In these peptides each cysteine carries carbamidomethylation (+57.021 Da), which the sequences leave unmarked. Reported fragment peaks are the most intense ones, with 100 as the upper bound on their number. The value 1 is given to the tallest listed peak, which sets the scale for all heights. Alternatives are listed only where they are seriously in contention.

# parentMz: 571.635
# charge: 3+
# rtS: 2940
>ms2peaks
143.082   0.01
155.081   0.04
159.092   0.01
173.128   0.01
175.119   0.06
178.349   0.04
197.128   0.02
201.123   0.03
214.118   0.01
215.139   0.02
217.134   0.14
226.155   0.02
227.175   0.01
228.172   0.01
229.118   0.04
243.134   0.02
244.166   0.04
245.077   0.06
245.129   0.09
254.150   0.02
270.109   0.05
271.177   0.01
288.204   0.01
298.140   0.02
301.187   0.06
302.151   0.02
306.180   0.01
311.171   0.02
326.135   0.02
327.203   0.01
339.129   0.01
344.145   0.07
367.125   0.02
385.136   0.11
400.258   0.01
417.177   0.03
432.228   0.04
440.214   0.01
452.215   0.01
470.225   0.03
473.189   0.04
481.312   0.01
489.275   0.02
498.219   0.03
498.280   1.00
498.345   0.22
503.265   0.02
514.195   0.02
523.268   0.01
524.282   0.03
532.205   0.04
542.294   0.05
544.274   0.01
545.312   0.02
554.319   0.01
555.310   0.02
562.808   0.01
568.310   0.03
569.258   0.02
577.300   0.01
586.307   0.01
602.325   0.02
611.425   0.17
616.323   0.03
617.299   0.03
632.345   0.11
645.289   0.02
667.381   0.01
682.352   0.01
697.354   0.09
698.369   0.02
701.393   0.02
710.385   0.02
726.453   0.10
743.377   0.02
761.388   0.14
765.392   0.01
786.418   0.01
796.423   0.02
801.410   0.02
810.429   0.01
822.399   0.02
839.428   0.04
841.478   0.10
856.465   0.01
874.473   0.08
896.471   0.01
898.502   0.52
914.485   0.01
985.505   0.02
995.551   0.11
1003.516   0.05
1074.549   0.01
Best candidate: (+43.01)-VKPSSPAELESLMGPK 80%; VK(+43.01)PSSPAELESLMGPK 5%
Too few site-determining ions to place the modification firmly.
Explained peaks, assuming the first: 143.082 b1, 226.155 y2-H2O, 244.166 y2, 254.150 b2-NH3, 271.177 b2, 301.187 y3, 311.171 b6-H2O++, 432.228 y4, 524.282 b5-H2O, 542.294 b5, 545.312 y5, 577.300 y11-H2O++, 586.307 y11++, 632.345 y6, 710.385 b7, 743.377 y7-H2O, 761.388 y7, 822.399 b8-NH3, 839.428 b8, 856.465 y8-H2O, 874.473 y8, 985.505 y9-H2O, 1003.516 y9, 1074.549 y10

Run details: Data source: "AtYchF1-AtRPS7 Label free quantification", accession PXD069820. Sample: Arabidopsis thaliana. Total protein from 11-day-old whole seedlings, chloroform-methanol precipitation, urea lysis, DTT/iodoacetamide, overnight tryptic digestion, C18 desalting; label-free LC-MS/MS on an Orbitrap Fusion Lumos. Experimental condition: material: whole seedlings; time: 11 days old. Digested with trypsin. Fragment spectra were generated by HCD and measured on Orbitrap Fusion Lumos.